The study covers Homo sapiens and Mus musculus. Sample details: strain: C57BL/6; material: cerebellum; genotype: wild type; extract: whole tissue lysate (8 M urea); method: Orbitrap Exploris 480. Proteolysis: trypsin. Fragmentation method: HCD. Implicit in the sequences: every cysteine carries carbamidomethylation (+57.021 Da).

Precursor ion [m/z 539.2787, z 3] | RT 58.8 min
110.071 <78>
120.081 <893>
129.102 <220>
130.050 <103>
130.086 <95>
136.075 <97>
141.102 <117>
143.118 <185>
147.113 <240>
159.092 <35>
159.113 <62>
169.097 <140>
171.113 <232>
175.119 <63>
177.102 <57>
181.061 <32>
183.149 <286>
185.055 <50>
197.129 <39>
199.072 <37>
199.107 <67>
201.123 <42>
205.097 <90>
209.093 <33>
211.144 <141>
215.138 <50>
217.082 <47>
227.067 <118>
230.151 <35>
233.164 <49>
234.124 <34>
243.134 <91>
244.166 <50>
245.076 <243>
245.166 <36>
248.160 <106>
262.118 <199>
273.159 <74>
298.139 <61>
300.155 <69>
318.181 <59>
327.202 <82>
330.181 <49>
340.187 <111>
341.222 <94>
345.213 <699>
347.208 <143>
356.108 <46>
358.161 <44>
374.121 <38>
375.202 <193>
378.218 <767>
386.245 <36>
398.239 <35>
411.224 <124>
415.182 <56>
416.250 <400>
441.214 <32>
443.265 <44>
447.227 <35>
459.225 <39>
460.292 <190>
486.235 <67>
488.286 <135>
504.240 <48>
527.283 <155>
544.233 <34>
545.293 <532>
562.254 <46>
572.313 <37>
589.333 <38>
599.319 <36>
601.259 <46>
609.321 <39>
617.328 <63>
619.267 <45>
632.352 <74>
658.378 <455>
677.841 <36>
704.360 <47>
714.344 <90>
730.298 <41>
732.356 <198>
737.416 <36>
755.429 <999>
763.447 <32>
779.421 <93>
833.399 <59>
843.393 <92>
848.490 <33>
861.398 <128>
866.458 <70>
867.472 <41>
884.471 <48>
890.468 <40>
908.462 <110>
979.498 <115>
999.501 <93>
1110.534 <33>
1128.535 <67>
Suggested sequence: LGFGLEDEPLEAPTK
Estimated confidence: 0.99
Not ruled out: none close
Modifications: none
Precursor error: +0.1 ppm
Intensity explained: 82%
Backbone bonds with an ion: 13 of 14
Source protein: Erlin-2 (Erlin2, Q8BFZ9)
Observed mass: 1614.814 Da
Marked peaks: 147.113 y_1+, 248.160 y_2+, 345.213 y_3+, 416.250 y_4+, 545.293 y_5+, 658.378 y_6+, 755.429 y_7+, 378.218 y_7++, 884.471 y_8+, 999.501 y_9+, 1128.535 y_10+, 171.113 b_2+, 318.181 b_3+, 375.202 b_4+, 488.286 b_5+, 617.328 b_6+, 732.356 b_7+, 861.398 b_8+, 129.102 y_1-H2O+, 130.086 y_1-NH3+, 230.151 y_2-H2O+, 327.202 y_3-H2O+, 398.239 y_4-H2O+, 527.283 y_5-H2O+, 737.416 y_7-H2O+, 866.458 y_8-H2O+, 1110.534 y_10-H2O+, 599.319 b_6-H2O+, 714.344 b_7-H2O+, 843.393 b_8-H2O+, 143.118 a_2+, 347.208 a_4+, 460.292 a_5+, 589.333 a_6+, 704.360 a_7+, 833.399 a_8+, 141.102 int(AP-CO), 169.097 int(AP), 177.102 int(GF-CO), 183.149 int(PL-CO), 199.107 int(PT), 205.097 int(GF), 211.144 int(PL), 215.138 int(LE-CO), 217.082 int(ED-CO), 227.067 int(ED-H2O), 243.134 int(LE), 245.076 int(ED), 262.118 int(GFG), 298.139 int(EAP), 300.155 int(GLE), 340.187 int(EPL), 356.108 int(EDE-H2O), 358.161 int(LED), 374.121 int(EDE), 411.224 int(PLEA), 415.182 int(GLED), 609.321 int(PLEAPT), 120.081 immonium F